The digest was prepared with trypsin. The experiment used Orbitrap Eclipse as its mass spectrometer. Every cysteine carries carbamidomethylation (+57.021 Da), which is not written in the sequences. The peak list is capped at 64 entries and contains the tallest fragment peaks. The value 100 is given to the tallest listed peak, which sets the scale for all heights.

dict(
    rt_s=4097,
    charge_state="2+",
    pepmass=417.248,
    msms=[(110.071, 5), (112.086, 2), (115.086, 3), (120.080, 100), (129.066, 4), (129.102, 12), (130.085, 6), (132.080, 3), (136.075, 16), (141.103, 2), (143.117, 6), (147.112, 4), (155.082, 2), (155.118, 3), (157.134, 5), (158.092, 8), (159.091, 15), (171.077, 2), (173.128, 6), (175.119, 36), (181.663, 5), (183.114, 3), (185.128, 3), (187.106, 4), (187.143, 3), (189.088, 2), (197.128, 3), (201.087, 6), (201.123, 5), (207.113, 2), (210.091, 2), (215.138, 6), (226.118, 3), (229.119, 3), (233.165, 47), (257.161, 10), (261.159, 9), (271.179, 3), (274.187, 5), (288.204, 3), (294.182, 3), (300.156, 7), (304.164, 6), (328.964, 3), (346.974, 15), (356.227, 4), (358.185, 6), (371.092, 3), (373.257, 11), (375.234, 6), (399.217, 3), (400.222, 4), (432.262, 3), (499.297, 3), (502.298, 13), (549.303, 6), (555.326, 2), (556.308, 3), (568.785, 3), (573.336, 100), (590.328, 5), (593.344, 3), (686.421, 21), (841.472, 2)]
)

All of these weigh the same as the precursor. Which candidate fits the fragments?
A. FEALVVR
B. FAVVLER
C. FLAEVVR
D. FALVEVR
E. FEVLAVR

FLAEVVR, choice C.

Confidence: firm, 99%
Interpreted peaks:
112.086 R-NH3 immonium
120.080 F immonium
157.134 int LA-CO
158.092 y1-NH3
175.119 y1
185.128 int LA
201.087 int AE
201.123 int EV-CO
229.119 int EV
233.165 a2
257.161 y2-NH3
261.159 b2
274.187 y2
300.156 int AEV
356.227 y3-NH3
373.257 y3
502.298 y4
555.326 y5-H2O
556.308 y5-NH3
573.336 y5
686.421 y6